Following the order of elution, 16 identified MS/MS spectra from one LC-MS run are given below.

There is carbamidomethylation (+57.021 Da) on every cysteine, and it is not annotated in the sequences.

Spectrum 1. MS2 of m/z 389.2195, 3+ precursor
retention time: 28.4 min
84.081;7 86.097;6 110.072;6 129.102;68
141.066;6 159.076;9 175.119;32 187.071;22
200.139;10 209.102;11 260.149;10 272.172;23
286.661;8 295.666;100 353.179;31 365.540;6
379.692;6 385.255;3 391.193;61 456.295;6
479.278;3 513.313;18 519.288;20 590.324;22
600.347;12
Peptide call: AHKTQSGALPR
Estimated confidence: 0.99
Identified fragments:
* 84.081 = immonium K-NH3
* 86.097 = immonium L/I
* 110.072 = immonium H
* 175.119 = y1
* 209.102 = b2
* 272.172 = y2
* 365.540 = y10+++
* 385.255 = y3
* 456.295 = y4
* 479.278 = y9++
* 513.313 = y5
* 600.347 = y6

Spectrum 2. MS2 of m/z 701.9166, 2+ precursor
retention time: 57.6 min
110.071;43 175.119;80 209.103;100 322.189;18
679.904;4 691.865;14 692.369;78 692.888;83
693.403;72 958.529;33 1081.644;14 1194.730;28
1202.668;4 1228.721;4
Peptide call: HAISTVVPARPVR
Estimated confidence: 0.90
Identified fragments:
* 110.071 = immonium H
* 175.119 = y1
* 209.103 = b2
* 322.189 = b3
* 693.403 = parent-NH3++
* 1081.644 = y10
* 1194.730 = y11
* 1228.721 = b12

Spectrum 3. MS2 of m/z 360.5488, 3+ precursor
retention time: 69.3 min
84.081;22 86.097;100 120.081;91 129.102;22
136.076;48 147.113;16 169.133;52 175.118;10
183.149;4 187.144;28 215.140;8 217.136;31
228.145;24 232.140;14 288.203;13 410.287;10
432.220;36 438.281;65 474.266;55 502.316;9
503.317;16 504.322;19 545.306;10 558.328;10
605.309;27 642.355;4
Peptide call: RAPLPLAEGR
Estimated confidence: 0.99
Identified fragments:
* 86.097 = immonium L/I
* 175.118 = y1
* 228.145 = b2
* 232.140 = y2
* 410.287 = a4
* 432.220 = y4
* 438.281 = b4
* 545.306 = y5
* 642.355 = y6

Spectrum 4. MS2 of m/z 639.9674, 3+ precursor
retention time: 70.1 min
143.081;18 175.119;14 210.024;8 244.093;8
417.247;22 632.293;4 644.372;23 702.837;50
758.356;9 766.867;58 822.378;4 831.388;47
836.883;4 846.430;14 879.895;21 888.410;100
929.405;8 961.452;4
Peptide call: AANEQGRTEDSDNLLER
Estimated confidence: 0.99
Identified fragments:
* 143.081 = b2
* 175.119 = y1
* 244.093 = NE internal
* 417.247 = y3
* 644.372 = y5
* 702.837 = y12++
* 758.356 = y13-NH3++
* 766.867 = y13++
* 822.378 = y14-H2O++
* 831.388 = y14++
* 846.430 = y7
* 879.895 = y15-NH3++
* 888.410 = y15++
* 961.452 = y8

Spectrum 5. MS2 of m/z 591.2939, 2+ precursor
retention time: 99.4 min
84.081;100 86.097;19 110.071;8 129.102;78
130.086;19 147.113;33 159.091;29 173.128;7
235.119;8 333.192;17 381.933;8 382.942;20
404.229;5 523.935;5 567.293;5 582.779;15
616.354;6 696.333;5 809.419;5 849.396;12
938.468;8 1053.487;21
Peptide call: KDEIEYAWK
Estimated confidence: 0.99
Identified fragments:
* 84.081 = immonium K-NH3
* 86.097 = immonium L/I
* 129.102 = y1-H2O
* 130.086 = y1-NH3
* 147.113 = y1
* 159.091 = immonium W
* 235.119 = b4-NH3++
* 333.192 = y2
* 404.229 = y3
* 567.293 = y4
* 582.779 = parent-NH3++
* 696.333 = y5
* 809.419 = y6
* 849.396 = b7
* 938.468 = y7
* 1053.487 = y8

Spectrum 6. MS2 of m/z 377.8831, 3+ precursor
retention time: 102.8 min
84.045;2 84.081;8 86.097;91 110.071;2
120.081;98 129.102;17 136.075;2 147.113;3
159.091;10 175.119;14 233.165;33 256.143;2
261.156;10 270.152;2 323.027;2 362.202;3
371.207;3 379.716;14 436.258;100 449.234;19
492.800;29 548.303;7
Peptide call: GGLGVSIVSTNK
Estimated confidence: 0.90
Identified fragments:
* 84.081 = immonium K-NH3
* 86.097 = immonium L/I
* 129.102 = y1-H2O
* 147.113 = y1
* 261.156 = y2
* 362.202 = y3
* 449.234 = y4
* 548.303 = y5

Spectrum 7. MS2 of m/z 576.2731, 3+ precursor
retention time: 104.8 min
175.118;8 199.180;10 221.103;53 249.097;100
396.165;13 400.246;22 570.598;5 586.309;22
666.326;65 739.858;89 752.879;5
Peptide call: [Gln->pyro-Glu]-QHFCNEELRLNQR
Estimated confidence: 0.90
Identified fragments:
* 175.118 = y1
* 221.103 = a2
* 249.097 = b2
* 396.165 = b3
* 400.246 = y6++
* 570.598 = parent-NH3+++
* 586.309 = y9++
* 666.326 = y10++
* 739.858 = y11++

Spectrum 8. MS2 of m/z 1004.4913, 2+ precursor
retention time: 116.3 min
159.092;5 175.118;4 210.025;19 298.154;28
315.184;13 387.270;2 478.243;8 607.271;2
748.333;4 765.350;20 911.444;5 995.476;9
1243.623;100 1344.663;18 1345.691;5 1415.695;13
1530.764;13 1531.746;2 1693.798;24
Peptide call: WKYDATPATENATGDIVR
Estimated confidence: 0.90
Identified fragments:
* 159.092 = immonium W
* 175.118 = y1
* 298.154 = b2-NH3
* 315.184 = b2
* 387.270 = y3
* 478.243 = b3
* 748.333 = b6-NH3
* 765.350 = b6
* 911.444 = y17++
* 995.476 = parent-H2O++
* 1243.623 = y12
* 1344.663 = y13
* 1415.695 = y14
* 1530.764 = y15
* 1693.798 = y16

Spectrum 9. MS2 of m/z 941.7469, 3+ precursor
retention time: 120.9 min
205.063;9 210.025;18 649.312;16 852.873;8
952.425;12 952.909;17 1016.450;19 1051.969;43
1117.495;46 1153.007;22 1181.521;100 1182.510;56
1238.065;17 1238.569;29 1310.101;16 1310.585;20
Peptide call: GM[Oxidation]GSLGAMAQAQGSSDRYFQDSSAGAEK
Estimated confidence: 0.90
Identified fragments:
* 205.063 = b2
* 649.312 = y7
* 852.873 = y16++
* 952.425 = y18++
* 1016.450 = y19++
* 1051.969 = y20++
* 1117.495 = y21++
* 1153.007 = y22++
* 1181.521 = y23++
* 1238.065 = y24++
* 1238.569 = y24++ isotope
* 1310.101 = y26++

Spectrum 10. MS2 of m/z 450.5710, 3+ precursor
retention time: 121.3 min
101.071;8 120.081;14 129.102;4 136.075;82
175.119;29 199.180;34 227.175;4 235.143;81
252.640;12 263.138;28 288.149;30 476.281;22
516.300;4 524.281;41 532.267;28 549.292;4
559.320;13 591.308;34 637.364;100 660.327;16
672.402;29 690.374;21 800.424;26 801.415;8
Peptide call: RMPFQVDSTLR
Estimated confidence: 0.99
Identified fragments:
* 101.071 = immonium Q
* 120.081 = immonium F
* 175.119 = y1
* 288.149 = b2
* 476.281 = y4
* 532.267 = b4
* 591.308 = y5
* 660.327 = b5
* 690.374 = y6
* 800.424 = y7-H2O
* 801.415 = y7-NH3

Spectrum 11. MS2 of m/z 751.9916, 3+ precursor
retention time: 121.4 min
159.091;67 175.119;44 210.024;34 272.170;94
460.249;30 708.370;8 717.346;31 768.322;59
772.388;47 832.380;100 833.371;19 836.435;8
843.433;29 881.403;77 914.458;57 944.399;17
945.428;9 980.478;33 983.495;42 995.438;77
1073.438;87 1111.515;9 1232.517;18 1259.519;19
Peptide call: TDDRIGNGDEWYDEQAVDR
Estimated confidence: 0.90
Identified fragments:
* 159.091 = immonium W
* 175.119 = y1
* 460.249 = y4
* 717.346 = y6
* 832.380 = y7
* 944.399 = b9
* 995.438 = y8
* 1073.438 = b10
* 1259.519 = b11

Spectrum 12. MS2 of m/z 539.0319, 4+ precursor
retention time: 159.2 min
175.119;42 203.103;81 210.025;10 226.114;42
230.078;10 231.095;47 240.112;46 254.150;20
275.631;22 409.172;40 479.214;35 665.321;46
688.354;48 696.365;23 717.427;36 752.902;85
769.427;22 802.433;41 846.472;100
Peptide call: HFGHAVISRPMAAIDEVFR
Estimated confidence: 0.90
Identified fragments:
* 175.119 = y1
* 240.112 = b4++
* 275.631 = b5++
* 479.214 = b4
* 665.321 = y5
* 688.354 = b13++
* 696.365 = y12++
* 752.902 = y13++
* 802.433 = y14++

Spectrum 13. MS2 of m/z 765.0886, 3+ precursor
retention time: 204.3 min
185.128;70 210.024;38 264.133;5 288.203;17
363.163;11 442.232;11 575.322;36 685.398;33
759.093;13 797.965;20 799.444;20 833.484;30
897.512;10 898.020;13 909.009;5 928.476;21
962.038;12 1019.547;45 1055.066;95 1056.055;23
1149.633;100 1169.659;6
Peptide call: ALADEQALQALLKENPALAASR
Estimated confidence: 0.90
Identified fragments:
* 185.128 = b2
* 442.232 = EQAL internal
* 685.398 = y7
* 797.965 = y15++
* 799.444 = y8
* 833.484 = y16++
* 897.512 = y17++
* 898.020 = y17++ isotope
* 928.476 = y9
* 962.038 = y18++
* 1019.547 = y19++
* 1055.066 = y20++
* 1169.659 = y11

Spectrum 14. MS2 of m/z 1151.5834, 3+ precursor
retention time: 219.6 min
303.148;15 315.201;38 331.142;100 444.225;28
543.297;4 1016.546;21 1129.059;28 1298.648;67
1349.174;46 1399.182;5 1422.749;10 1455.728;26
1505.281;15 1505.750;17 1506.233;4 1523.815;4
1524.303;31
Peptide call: CGIIVNVTPLEPEWEGHVTLEFSNTTTLPAK
Estimated confidence: 0.90
Identified fragments:
* 303.148 = a3
* 315.201 = y3
* 331.142 = b3
* 444.225 = b4
* 543.297 = b5
* 1129.059 = y20++
* 1298.648 = y23++
* 1349.174 = y24++
* 1422.749 = b13
* 1455.728 = y26++
* 1505.281 = y27++

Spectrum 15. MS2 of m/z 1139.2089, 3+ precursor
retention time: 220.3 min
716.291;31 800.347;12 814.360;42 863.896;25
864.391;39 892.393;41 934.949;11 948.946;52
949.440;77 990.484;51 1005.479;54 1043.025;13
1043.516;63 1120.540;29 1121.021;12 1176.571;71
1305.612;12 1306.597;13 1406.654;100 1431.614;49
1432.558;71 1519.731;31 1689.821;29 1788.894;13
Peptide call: DANSTEFDRNSGHPVVGLITEWADATGAVETR
Estimated confidence: 0.90
Identified fragments:
* 716.291 = b13++
* 814.360 = b15++
* 863.896 = b16++
* 864.391 = b16++ isotope
* 892.393 = b17++
* 948.946 = b18++
* 949.440 = b18++ isotope
* 990.484 = y10
* 1005.479 = b19++
* 1120.540 = b21++
* 1176.571 = y11
* 1305.612 = y12
* 1306.597 = b24++
* 1406.654 = y13
* 1431.614 = b13
* 1519.731 = y14
* 1689.821 = y16
* 1788.894 = y17

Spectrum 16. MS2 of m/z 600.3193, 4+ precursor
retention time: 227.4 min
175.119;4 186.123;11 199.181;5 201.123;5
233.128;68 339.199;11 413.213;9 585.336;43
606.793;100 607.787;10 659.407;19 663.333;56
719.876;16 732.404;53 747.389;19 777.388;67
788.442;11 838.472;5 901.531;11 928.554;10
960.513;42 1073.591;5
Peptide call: RLVTDFIDLLGSRDYSQLMR
Estimated confidence: 0.90
Identified fragments:
* 175.119 = y1
* 201.123 = VT internal
* 585.336 = b5
* 606.793 = y10++
* 663.333 = y11++
* 719.876 = y12++
* 732.404 = b6
* 777.388 = y13++
* 960.513 = b8
* 1073.591 = b9

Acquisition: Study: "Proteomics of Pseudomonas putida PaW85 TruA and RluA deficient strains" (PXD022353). The biological source of the sample is Pseudomonas putida KT2440. Conditions of this sample: strain: PaW85 (KT2440 isogenic); material: whole cells; genotype: rluA deletion; medium: M9 glucose + casamino acids; time: mid-log phase. Digestion protease: trypsin. The instrument was LTQ Orbitrap XL.